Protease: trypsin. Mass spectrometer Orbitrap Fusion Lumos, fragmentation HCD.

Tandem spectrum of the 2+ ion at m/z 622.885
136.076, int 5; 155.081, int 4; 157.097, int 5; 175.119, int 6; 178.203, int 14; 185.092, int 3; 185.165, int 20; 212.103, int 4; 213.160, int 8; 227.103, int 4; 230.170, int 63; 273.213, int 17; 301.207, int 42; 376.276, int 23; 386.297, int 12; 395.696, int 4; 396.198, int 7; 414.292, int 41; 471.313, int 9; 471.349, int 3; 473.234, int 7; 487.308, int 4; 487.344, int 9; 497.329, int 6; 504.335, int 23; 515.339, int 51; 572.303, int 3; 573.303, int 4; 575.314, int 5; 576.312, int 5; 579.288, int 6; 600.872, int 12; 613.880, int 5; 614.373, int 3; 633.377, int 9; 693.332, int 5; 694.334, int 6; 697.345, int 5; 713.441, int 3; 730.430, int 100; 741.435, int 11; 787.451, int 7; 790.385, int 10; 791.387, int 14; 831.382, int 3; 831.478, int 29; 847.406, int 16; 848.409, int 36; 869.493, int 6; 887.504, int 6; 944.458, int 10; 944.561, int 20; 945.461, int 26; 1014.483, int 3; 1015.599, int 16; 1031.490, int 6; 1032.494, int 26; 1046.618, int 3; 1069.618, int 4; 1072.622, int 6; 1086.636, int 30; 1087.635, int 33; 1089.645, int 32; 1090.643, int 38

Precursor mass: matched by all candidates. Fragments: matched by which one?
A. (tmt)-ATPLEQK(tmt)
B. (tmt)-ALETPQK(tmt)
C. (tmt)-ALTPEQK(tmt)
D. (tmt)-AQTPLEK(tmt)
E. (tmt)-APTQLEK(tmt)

The answer is C. b and y ions matched in the spectrum: 7 for A, 8 for B, 11 for C, 4 for D and 4 for E.

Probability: 99%
Fragment annotation: 227.103 (int(PE)), 230.170 (intact tag), 273.213 (a1), 301.207 (b1), 376.276 (y1), 386.297 (a2), 414.292 (b2), 487.308 (y2-NH3), 487.344 (a3), 497.329 (b3-H2O), 504.335 (y2), 515.339 (b3), 613.880 (p-H2O++), 614.373 (p-NH3++), 633.377 (y3), 713.441 (a5), 730.430 (y4), 741.435 (b5), 831.478 (y5), 869.493 (b6), 944.561 (y6)